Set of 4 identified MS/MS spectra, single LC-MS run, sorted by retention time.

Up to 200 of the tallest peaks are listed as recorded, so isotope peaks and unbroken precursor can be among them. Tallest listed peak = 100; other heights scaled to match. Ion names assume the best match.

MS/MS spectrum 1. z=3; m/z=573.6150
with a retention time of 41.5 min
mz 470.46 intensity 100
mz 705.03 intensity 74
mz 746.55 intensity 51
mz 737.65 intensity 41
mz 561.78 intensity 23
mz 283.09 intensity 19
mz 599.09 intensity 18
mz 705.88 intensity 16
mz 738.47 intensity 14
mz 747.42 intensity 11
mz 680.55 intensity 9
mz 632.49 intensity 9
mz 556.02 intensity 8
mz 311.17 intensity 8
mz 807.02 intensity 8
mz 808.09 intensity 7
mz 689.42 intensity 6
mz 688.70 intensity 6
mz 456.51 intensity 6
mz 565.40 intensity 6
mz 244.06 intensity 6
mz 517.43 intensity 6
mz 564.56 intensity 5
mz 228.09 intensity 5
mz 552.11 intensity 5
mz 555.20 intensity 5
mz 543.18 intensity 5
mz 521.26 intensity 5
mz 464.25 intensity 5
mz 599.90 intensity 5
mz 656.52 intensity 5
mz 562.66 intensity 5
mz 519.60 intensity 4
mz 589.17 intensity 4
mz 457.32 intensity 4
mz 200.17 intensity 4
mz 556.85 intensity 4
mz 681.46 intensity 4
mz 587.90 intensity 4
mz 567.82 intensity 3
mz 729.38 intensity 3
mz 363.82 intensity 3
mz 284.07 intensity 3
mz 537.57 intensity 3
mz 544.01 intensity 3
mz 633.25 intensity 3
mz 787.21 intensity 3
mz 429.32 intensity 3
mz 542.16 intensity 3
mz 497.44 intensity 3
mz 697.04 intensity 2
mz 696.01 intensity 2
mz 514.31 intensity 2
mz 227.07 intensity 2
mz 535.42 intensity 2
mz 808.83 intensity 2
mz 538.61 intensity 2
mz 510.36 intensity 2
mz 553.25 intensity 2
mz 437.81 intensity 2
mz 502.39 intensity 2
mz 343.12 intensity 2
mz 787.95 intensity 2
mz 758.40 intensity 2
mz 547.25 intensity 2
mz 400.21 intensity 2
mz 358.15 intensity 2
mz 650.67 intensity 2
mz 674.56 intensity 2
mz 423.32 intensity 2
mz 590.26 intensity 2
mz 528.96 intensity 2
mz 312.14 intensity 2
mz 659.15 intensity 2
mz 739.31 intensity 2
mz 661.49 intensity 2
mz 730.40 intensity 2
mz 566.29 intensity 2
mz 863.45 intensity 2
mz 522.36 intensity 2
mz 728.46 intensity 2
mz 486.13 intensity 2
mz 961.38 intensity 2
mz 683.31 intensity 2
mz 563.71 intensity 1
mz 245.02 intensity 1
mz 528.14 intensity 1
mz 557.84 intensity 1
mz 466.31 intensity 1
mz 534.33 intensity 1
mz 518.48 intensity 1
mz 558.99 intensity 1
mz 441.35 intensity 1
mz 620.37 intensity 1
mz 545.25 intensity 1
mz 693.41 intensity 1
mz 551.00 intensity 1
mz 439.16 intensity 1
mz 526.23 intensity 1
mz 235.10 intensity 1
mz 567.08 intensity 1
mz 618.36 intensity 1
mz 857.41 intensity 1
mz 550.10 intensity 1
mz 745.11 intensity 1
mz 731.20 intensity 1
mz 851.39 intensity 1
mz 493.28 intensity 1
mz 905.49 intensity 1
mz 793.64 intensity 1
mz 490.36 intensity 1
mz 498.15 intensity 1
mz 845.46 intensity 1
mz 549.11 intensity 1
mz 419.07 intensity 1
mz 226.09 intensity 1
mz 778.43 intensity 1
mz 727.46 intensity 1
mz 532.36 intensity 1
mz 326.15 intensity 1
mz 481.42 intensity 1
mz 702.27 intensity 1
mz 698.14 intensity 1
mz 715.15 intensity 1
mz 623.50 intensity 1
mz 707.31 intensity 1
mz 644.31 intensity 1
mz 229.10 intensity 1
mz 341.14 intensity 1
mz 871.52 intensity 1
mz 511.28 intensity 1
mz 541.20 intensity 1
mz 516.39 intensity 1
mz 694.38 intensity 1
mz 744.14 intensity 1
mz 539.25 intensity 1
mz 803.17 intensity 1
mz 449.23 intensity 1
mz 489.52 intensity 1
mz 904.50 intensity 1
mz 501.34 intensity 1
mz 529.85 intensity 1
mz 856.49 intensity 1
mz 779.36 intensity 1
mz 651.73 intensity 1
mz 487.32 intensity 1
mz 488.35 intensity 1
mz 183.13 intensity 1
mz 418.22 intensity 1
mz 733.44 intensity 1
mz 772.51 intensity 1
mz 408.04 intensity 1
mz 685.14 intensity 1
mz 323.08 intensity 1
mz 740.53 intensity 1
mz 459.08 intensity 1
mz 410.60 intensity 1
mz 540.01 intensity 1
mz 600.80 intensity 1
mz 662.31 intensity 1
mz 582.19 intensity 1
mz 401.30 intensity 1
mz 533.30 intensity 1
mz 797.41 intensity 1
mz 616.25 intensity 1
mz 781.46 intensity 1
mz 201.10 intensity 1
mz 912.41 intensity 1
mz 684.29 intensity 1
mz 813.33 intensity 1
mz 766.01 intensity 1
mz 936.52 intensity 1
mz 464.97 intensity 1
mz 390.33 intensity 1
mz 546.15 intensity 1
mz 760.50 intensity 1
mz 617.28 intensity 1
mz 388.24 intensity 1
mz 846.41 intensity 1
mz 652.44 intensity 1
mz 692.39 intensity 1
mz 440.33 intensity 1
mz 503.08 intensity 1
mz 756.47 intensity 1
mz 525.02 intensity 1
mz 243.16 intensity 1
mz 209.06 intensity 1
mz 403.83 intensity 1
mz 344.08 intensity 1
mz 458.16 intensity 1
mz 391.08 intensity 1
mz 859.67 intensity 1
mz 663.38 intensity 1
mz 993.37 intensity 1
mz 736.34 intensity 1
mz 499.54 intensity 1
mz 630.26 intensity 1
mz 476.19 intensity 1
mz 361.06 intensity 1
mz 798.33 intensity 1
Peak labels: 244.06 y2 +PK, 343.12 y3 +V, 737.65 y15++, 632.49 b13++
Possible identities:
1. EDASVIC(+57.02)AGSADSLVPK (prob. 0.90)
Elemental formula: C71H119N19O28S | Monoisotopic mass: 1717.8193 Da | Matched intensity: 8% | Bonds covered: 4 of 16

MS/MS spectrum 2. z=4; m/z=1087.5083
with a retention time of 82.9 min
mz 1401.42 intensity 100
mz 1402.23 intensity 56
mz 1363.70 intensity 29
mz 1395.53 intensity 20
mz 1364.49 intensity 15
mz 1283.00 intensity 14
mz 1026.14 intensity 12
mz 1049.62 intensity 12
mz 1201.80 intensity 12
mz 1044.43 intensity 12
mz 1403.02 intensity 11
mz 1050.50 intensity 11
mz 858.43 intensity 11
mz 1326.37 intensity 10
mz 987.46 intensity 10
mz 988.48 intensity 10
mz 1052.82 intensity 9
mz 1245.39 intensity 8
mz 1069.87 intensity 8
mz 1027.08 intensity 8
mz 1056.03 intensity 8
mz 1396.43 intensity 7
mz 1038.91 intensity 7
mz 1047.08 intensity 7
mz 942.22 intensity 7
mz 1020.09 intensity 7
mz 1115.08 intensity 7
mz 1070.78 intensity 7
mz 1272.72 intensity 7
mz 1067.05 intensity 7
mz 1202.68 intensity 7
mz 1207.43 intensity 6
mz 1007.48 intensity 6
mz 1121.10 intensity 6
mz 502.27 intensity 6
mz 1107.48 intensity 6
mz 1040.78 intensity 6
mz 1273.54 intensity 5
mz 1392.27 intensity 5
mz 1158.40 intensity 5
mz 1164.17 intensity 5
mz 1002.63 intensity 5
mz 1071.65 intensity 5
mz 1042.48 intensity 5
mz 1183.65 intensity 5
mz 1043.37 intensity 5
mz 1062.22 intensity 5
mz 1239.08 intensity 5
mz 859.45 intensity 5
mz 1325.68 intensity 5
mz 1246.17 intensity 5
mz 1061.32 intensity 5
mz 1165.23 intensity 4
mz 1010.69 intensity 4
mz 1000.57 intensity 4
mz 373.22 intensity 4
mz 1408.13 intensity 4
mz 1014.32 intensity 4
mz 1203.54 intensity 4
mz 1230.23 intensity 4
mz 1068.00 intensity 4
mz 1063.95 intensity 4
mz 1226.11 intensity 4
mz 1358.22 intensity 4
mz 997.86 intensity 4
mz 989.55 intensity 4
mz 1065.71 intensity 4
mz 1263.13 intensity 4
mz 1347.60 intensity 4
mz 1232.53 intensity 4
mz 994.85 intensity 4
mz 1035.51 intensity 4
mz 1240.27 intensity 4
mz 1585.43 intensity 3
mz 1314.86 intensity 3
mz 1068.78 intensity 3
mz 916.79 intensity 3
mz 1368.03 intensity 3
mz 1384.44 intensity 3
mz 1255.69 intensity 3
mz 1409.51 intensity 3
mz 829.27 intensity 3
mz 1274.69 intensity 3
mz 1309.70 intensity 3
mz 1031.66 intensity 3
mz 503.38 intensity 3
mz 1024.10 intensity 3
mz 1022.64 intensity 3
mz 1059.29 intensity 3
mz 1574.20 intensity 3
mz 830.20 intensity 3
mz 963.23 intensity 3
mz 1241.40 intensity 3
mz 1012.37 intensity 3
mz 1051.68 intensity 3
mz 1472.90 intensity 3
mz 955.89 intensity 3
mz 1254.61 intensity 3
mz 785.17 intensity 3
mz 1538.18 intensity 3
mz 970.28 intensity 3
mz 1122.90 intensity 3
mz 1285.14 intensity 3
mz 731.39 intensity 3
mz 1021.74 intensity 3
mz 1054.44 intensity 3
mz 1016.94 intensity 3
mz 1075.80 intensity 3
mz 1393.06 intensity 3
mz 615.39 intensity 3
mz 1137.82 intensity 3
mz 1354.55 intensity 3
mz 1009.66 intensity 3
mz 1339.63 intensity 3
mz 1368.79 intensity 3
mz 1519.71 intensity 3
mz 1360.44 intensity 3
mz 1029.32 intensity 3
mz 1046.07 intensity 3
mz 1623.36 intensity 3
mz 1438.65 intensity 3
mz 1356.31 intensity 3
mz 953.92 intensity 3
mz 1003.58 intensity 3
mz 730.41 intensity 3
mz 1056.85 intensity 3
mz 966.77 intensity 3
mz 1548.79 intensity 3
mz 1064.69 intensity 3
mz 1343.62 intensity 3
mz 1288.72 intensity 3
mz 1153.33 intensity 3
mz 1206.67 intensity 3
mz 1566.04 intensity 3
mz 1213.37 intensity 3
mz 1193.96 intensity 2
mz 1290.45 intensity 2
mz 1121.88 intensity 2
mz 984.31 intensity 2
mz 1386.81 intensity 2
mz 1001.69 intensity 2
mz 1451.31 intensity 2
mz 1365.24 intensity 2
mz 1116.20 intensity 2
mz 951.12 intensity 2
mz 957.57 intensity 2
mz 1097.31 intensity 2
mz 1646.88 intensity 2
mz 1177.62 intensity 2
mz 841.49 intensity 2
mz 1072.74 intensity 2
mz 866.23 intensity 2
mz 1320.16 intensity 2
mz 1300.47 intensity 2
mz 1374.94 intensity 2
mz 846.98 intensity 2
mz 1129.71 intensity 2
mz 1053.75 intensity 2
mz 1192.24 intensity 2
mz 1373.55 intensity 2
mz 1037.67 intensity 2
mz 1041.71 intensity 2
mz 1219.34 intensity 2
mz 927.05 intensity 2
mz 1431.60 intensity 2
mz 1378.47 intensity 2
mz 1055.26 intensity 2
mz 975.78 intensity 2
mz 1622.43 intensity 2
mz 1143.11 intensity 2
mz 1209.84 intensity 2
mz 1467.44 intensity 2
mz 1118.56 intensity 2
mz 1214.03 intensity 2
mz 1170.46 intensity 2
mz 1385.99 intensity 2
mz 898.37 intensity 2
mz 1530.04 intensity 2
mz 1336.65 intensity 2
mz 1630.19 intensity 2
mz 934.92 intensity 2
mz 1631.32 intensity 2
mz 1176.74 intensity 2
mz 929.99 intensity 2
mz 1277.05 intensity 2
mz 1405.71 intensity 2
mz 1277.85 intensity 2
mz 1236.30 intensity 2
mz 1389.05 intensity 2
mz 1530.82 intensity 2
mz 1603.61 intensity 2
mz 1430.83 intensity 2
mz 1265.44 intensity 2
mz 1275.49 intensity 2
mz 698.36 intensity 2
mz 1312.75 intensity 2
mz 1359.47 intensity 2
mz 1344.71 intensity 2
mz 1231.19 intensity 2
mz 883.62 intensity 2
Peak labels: 373.22 y3 +LIK, 502.27 y4 +E, 615.39 y5 +L, 730.41 y6 +D, 858.43 y7 +Q, 987.46 y8 +E, 1272.72 y11 +AIT, 1343.62 y12 +A, 1232.53 b10, 1245.39 b20++, 1026.14 b25+++, 1049.62 b26+++ +A, 1201.80 y10 or b19++, 859.45 y7 isotope, 1273.54 y11 isotope, 1344.71 y12 isotope
Possible identities:
1. QREEQLVSFDSHEEWNQMQSQEEEAAITEQDLELIK (prob. 0.90)
Elemental formula: C184H284N50O70S | Monoisotopic mass: 4345.9921 Da | Matched intensity: 11% | Bonds covered: 11 of 35

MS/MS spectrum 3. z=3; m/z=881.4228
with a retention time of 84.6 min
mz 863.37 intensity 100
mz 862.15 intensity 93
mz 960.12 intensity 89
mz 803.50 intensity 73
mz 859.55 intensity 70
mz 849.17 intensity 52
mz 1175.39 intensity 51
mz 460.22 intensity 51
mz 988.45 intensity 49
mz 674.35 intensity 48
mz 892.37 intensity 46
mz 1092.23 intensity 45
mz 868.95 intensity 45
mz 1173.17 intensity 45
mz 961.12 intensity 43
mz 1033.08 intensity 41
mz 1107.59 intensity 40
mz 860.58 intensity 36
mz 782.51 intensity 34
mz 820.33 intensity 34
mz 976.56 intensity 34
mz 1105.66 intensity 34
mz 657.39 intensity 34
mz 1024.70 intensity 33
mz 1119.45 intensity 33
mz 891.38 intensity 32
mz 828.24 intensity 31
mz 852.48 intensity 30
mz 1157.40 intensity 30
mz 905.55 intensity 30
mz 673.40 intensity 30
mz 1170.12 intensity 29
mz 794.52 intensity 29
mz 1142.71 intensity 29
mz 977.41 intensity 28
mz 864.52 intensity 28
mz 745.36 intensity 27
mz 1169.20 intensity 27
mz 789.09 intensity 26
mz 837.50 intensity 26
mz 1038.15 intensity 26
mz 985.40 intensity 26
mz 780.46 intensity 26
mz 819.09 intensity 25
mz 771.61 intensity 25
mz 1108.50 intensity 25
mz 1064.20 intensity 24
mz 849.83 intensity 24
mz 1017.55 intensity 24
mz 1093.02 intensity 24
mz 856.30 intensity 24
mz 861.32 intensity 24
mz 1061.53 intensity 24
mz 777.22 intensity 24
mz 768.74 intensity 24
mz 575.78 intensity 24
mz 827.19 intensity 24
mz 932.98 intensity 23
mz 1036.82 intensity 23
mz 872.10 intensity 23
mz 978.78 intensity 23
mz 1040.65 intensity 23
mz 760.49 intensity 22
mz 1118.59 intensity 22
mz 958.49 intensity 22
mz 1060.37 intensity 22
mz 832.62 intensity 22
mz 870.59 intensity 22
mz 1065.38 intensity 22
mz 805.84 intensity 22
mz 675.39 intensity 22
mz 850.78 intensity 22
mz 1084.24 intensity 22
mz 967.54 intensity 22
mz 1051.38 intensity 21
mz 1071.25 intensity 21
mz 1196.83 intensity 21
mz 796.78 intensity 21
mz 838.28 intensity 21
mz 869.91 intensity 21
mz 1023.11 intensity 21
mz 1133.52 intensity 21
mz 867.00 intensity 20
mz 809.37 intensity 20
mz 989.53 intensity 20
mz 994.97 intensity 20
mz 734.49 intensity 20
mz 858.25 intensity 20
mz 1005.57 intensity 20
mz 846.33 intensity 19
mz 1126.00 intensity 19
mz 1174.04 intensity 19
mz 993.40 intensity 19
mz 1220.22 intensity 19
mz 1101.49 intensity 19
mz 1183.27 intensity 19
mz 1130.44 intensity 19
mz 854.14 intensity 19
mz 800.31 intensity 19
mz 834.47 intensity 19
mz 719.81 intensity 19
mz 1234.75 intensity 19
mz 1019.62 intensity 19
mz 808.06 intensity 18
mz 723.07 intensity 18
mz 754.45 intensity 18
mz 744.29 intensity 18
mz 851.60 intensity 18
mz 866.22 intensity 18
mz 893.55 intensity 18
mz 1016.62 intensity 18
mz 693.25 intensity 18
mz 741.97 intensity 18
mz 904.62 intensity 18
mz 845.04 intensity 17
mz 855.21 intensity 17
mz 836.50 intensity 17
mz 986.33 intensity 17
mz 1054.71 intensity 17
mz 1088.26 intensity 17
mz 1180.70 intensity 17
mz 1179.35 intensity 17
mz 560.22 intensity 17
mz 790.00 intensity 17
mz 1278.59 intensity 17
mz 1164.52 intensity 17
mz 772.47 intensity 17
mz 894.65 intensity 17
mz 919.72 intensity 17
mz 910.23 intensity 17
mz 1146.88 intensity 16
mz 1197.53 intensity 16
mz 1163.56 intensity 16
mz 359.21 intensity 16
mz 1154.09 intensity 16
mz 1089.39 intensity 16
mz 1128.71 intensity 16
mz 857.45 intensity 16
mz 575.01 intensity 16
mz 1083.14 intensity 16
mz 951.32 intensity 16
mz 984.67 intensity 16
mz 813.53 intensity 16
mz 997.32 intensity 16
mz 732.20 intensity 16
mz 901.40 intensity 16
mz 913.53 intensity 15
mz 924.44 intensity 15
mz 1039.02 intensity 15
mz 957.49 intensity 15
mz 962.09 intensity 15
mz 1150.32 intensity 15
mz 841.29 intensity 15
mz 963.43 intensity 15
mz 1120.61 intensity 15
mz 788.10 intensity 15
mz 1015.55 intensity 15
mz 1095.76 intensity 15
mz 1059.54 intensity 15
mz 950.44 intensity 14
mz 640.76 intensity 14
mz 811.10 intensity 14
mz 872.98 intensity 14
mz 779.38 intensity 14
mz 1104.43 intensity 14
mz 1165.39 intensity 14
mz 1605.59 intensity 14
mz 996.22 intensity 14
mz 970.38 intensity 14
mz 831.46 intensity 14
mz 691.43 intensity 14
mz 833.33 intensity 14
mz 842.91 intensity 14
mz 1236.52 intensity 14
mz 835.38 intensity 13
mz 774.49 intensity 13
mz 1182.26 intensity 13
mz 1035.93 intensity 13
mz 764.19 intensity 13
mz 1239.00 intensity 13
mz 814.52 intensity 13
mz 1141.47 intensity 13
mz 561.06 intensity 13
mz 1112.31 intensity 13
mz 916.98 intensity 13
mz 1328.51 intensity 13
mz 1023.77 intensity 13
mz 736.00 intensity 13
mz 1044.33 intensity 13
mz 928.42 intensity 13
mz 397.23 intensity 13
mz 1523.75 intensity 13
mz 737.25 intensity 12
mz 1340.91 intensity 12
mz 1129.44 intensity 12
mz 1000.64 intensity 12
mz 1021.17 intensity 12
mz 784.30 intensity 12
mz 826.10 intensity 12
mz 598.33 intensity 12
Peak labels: 359.21 y3 +ALR, 460.22 y4 +T, 674.35 y6 +DV, 745.36 y7 +A, 859.55 y8 +N, 988.45 y9 +E, 1119.45 y10 +M, 932.98 y17++, 976.56 y18++ +S, 1033.08 y19++ +L, 1107.59 b10, 1236.52 b11 +E, 1523.75 b14 +EGT, 828.24 b15++ +M, 892.37 b16++ +E, 1092.23 b20++, 1142.71 b21++ +T, 1234.75 b23++ +AL, 1101.49 y10-H2O, 560.22 b5-H2O or y10++, 675.39 y6 isotope, 860.58 y8 isotope, 989.53 y9 isotope, 1108.50 b10 isotope, 1120.61 y10 isotope
Possible identities:
1. ETLAYLSSLEEEGTMENADVTALR (prob. 0.99)
Elemental formula: C111H180N28O44S | Monoisotopic mass: 2641.2429 Da | Matched intensity: 17% | Bonds covered: 13 of 23

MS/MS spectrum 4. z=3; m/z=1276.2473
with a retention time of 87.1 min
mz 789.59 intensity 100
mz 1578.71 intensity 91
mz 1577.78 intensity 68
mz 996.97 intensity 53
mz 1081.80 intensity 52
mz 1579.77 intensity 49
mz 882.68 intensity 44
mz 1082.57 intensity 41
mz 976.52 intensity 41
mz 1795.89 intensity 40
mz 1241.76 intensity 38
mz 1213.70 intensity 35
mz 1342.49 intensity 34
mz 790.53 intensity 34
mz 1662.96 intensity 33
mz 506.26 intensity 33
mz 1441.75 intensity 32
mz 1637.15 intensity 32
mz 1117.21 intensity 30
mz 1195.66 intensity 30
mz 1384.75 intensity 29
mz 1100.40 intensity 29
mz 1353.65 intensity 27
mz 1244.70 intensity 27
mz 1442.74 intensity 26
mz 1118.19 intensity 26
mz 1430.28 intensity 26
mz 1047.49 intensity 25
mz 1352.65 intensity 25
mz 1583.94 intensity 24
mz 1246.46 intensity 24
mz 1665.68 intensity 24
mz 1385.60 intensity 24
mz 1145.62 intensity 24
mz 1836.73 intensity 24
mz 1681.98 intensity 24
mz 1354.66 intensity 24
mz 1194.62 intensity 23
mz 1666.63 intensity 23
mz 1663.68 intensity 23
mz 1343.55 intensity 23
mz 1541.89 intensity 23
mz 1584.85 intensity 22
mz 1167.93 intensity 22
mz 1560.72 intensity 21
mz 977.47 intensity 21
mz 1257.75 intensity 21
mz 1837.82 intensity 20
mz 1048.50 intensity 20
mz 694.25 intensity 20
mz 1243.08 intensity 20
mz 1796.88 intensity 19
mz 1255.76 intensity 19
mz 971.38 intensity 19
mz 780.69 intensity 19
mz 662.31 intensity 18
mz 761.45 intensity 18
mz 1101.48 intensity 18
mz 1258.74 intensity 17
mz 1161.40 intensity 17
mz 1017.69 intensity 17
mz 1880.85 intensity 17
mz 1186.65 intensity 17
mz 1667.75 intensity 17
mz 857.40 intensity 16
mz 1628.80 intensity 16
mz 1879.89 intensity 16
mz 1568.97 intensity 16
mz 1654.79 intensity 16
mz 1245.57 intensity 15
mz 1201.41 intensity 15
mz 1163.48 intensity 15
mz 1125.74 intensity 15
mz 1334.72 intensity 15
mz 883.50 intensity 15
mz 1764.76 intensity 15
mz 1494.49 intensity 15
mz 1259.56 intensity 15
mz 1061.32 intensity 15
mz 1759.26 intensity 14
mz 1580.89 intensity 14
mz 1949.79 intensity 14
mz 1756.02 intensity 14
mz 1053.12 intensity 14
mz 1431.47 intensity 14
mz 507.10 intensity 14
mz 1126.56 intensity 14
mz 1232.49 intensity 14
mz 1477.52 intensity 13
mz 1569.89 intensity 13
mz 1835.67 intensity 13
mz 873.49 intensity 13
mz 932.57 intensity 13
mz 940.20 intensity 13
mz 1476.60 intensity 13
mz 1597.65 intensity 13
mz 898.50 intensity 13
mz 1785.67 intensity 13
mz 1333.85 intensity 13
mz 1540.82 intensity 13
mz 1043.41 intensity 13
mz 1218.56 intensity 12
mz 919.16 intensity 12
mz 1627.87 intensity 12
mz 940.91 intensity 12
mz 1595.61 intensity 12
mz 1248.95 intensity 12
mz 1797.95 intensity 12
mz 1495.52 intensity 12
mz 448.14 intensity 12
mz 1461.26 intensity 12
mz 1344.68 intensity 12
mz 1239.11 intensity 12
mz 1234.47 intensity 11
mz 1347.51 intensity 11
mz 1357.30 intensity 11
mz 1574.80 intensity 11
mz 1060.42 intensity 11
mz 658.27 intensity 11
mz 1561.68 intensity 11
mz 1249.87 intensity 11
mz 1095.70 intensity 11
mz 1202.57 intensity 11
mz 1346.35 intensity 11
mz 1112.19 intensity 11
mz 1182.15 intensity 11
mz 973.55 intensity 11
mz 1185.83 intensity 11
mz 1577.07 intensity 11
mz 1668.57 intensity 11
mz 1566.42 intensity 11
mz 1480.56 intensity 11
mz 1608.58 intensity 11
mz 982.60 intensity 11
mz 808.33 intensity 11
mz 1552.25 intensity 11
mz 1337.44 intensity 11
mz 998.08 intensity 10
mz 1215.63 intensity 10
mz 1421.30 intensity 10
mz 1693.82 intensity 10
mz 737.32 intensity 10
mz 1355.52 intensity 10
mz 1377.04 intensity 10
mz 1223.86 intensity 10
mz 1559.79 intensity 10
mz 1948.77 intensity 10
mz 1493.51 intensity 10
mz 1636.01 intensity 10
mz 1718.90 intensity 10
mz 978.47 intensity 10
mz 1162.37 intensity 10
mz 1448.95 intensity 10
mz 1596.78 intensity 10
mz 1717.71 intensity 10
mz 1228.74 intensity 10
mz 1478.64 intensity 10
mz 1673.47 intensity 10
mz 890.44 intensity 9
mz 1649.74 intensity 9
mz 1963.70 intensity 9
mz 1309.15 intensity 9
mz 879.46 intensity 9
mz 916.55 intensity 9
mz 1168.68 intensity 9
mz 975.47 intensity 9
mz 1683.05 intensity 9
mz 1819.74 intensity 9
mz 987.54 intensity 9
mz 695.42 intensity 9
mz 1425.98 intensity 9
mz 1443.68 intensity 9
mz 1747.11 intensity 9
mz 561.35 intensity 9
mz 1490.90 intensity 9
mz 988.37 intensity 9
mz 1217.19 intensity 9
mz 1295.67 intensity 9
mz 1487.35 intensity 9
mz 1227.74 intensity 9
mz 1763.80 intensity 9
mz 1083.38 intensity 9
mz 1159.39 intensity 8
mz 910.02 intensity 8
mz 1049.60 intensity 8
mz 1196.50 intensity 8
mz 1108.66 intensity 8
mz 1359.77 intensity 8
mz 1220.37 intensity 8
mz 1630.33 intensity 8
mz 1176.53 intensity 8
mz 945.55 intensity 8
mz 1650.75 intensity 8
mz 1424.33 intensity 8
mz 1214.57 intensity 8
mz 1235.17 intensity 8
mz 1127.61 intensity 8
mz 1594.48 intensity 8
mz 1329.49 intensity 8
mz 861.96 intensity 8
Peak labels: 448.14 y4, 561.35 y5 +L, 662.31 y6 +T, 761.45 y7 +V, 976.52 y9 +SQ, 1047.49 y10 +A, 1194.62 y11 +F, 1295.67 y12 +T, 1352.65 y13 +G, 1577.78 y15 +PQ, 789.59 y15++, 1763.80 y16 +W, 882.68 y16++, 940.20 y17++ +D, 996.97 y18++ +L, 1053.12 y19++ +L, 1081.80 y20++ +G, 1117.21 y21++ +A, 1333.85 y25++, 658.27 b6, 1060.42 b9 +C(+57.02)NQ, 1161.40 b10 +T, 1218.56 b11 +G, 1493.51 b13 +QM(+15.99), 1594.48 b14 +T, 1665.68 b15 +A, 1835.67 b17 +GL, 1948.77 b18 +L, 1125.74 b20++ +DW, 977.47 y9 isotope, 1048.50 y10 isotope, 1162.37 b10 isotope, 1666.63 b15 isotope, 1949.79 b18 isotope
Possible identities:
1. QAIDDDC(+57.02)NQTGQM(+15.99)TAGLLDWPQGTFASQVTLEGDK (prob. 0.99)
Elemental formula: C160H248N44O61S2 | Monoisotopic mass: 3825.7098 Da | Matched intensity: 24% | Bonds covered: 21 of 34

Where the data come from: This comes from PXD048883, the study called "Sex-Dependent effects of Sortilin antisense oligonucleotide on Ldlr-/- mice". The sample material stems from Mus musculus. Recorded for this sample: material: aortic arch; genotype: Ldlr knockout; medium: high-fat diet; time: 15 weeks of treatment; treatment: control antisense oligonucleotide (ASO-CT). Digestion protease: trypsin. MS/MS on Orbitrap Fusion Lumos, fragmentation by CID. Expect fragment mass errors of up to 0.5 m/z.